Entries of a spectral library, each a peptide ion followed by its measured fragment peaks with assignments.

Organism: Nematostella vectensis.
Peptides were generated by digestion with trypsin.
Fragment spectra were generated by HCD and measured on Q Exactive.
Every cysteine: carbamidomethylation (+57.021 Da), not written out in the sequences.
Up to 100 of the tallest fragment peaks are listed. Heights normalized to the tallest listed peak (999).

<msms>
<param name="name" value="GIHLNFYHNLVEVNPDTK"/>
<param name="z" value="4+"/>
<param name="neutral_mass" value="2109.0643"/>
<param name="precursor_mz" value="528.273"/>
<mz_array>147.113 157.134 171.076 171.112 175.119 183.113 185.129 185.165 191.118 199.180 201.123 213.087 213.160 214.119 219.079 223.107 225.098 228.133 229.118 230.150 230.624 247.074 248.160 251.150 252.108 270.618 290.161 308.171 314.135 318.111 332.146 363.187 366.130 400.194 408.207 417.219 421.257 422.259 442.230 460.240 463.718 477.748 491.748 500.266 506.262 520.260 531.249 534.771 535.287 540.256 545.335 548.770 557.254 569.796 574.283 575.279 582.802 583.302 585.252 591.314 597.288 600.358 605.311 609.364 613.347 616.373 616.618 616.867 634.308 634.818 640.847 649.330 654.845 673.407 675.321 682.366 684.317 687.316 710.854 711.606 719.365 728.374 730.420 762.304 784.381 785.374 789.369 802.390 815.405 817.422 830.473 843.503 845.409 846.435 928.493 980.409 982.482 999.524 1130.568 1209.618</mz_array>
<intensity_array>87 80 30 49 61 89 39 427 94 55 43 143 317 50 43 31 39 31 39 86 130 38 460 38 41 59 106 210 119 31 30 110 33 30 41 56 49 70 70 586 183 40 226 61 43 101 35 39 60 43 40 999 49 39 211 55 29 32 42 293 35 27 604 41 65 85 42 31 59 37 62 30 151 122 33 40 41 53 30 31 173 45 554 30 28 65 75 58 222 33 58 573 75 33 61 28 35 38 33 29</intensity_array>
<assignment>"y1" "" "" "b2" "" "" "" "int. LV-CO" "" "" "int. VE-CO" "int. PD" "int. LV" "int. VN" "" "" "" "int. LN" "int. VE" "y2-H2O" "y4^2" "" "y2" "int. IH" "int. HN" "" "b3-H2O" "b3" "int. PDT" "" "" "y3" "" "" "" "" "b4" "" "y4-H2O" "y4" "" "" "b8^2" "" "" "" "" "" "" "b9-NH3^2" "" "b9^2" "y5-NH3" "" "y5" "" "" "b15^3" "" "" "" "" "b10^2" "" "" "" "" "" "" "" "" "" "b11^2" "" "" "b6" "" "" "b12-NH3^2" "" "b12^2" "" "" "" "y7-H2O" "y7-NH3" "" "y7" "" "" "" "" "y14^2" "" "" "" "b8" "" "" "b10"</assignment>
</msms>
Probability: 0.99

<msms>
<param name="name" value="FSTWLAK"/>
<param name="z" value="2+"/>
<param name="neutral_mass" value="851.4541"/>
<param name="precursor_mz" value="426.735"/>
<mz_array>73.503 73.508 73.511 74.061 84.045 84.081 86.097 120.081 129.103 130.086 136.076 147.113 159.092 162.091 189.102 200.140 207.113 217.097 218.151 235.107 288.135 331.234 357.156 375.168 401.219 517.311 618.363 705.393</mz_array>
<intensity_array>60 17 20 19 29 39 92 999 58 33 26 57 43 54 29 10 176 12 71 34 41 51 28 24 26 40 76 75</intensity_array>
<assignment>"" "" "" "immonium T" "" "immonium K-NH3" "immonium L/I" "immonium F" "y1-H2O" "y1-NH3" "" "y1" "immonium W" "" "" "y2-H2O" "a2" "b2-H2O" "y2" "b2" "int. TW" "y3" "int. STW-H2O" "int. STW" "int. TWL" "y4" "y5" "y6"</assignment>
</msms>
Probability: 0.99

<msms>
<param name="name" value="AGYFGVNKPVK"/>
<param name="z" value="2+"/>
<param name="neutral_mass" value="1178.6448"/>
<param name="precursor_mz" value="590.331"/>
<mz_array>84.045 84.081 86.097 88.040 97.005 97.935 101.071 102.055 110.071 120.081 122.037 126.055 129.102 130.086 136.076 140.047 141.102 143.081 147.113 150.055 155.081 157.097 164.047 167.081 168.066 169.097 169.134 175.119 182.043 182.058 185.092 186.124 191.085 193.097 197.128 201.124 213.087 214.117 218.149 226.118 230.077 243.145 246.181 249.096 266.079 271.138 276.155 283.143 284.090 289.094 292.129 295.597 307.105 311.138 325.116 325.221 329.144 343.161 343.235 346.176 368.161 371.234 380.193 411.202 418.203 444.768 449.738 469.158 471.326 475.747 484.756 497.766 498.265 526.300 539.282 554.809 572.174 574.274 581.323 581.807 582.309 585.367 597.335 615.331 684.437 726.375 741.461 755.382 775.325 775.826 780.402 822.393 839.459 849.412 850.366 888.531 898.468 968.498 994.511 995.512</mz_array>
<intensity_array>65 199 128 22 24 56 58 45 49 137 24 22 360 133 999 775 51 54 218 47 17 149 140 66 392 25 19 27 19 153 75 348 43 43 19 17 22 98 18 51 109 72 24 23 282 21 18 104 243 161 225 16 246 18 117 17 17 22 149 48 20 25 25 46 16 166 50 123 27 19 21 131 282 104 56 83 113 16 22 23 24 76 28 45 66 24 312 16 16 18 17 16 67 16 16 234 88 87 16 25</intensity_array>
<assignment>"" "immonium K-NH3" "" "" "" "" "a2" "" "" "immonium F" "" "" "y1-H2O" "y1-NH3" "immonium Y" "" "" "" "y1" "" "" "" "" "" "" "" "" "" "" "" "" "" "" "" "" "" "" "" "" "" "" "" "y2" "" "" "int. GVN" "" "" "" "" "b3" "" "" "" "" "y3-H2O" "" "" "y3" "" "int. GYF" "y7^2" "" "" "" "y8^2" "" "" "y4" "" "" "" "" "y9^2" "" "y10^2" "" "" "prec-H2O^2" "" "" "y5" "" "" "y6" "" "y7" "" "" "" "" "" "" "" "" "y8" "" "" "" ""</assignment>
</msms>
Probability: 0.99

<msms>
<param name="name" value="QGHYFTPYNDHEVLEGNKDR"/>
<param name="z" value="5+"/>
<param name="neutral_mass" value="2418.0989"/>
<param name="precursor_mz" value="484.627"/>
<mz_array>175.119 176.107 186.091 195.087 221.129 226.119 233.128 233.165 249.123 253.093 261.123 262.129 278.124 283.143 286.642 290.146 294.139 294.632 295.161 300.131 301.129 303.143 305.135 306.119 314.130 323.145 336.151 345.157 350.150 350.670 359.154 364.654 375.169 378.651 399.537 414.188 416.218 418.243 419.241 422.204 422.452 428.184 441.188 465.753 468.200 469.183 475.897 477.424 477.621 477.820 480.913 490.194 496.179 524.574 530.254 532.284 556.927 562.601 572.282 588.263 589.308 595.246 596.279 598.804 601.778 611.801 615.312 616.251 627.253 633.274 656.319 659.243 673.275 685.348 699.290 700.316 701.310 704.828 708.325 713.341 717.300 718.349 720.865 728.303 736.799 754.420 756.296 758.305 777.833 786.352 786.847 794.871 831.433 833.429 834.391 843.396 855.365 930.501 968.464 1059.533</mz_array>
<intensity_array>736 122 68 115 69 122 611 191 70 140 141 178 266 250 64 285 187 992 306 171 206 128 276 999 158 265 304 233 154 136 435 178 64 619 207 221 223 272 59 226 256 327 733 139 261 951 137 68 128 119 63 187 124 63 313 188 163 942 69 350 958 146 60 499 121 330 149 559 166 132 254 164 130 159 352 132 108 146 63 544 189 792 394 59 203 136 162 199 68 134 167 637 778 68 67 299 215 380 60 257</intensity_array>
<assignment>"y1" "" "b2" "int. GH" "int. FT-CO" "" "int. PY-CO" "" "int. FT" "int. DH" "int. PY" "" "" "" "y5-NH3^2" "y2" "" "" "y5^2" "" "int. HY" "" "b3-H2O" "b3-NH3" "" "b3" "" "" "" "y6-H2O^2" "b6-NH3^2" "" "int. PYN" "" "y10^3" "" "y7^2" "y3" "" "" "" "" "" "y8^2" "b4-H2O" "b4-NH3" "y12^3" "" "" "" "" "int. PYND" "int. NDHE" "" "y13^3" "y4" "" "y14^3" "y5-NH3" "" "y5" "" "y15^3" "y10^2" "" "" "" "b5-NH3" "int. PYNDH" "b5" "y11^2" "" "" "" "" "" "" "y12-NH3^2" "" "y12^2" "b6-NH3" "y6" "" "" "b12-NH3^2" "" "int. PYNDHE" "" "" "y13-NH3^2" "y13-NH3^2 isotope" "y13^2" "y7" "" "y14-H2O^2" "y14^2" "" "y8" "" "y9"</assignment>
</msms>
Probability: 0.99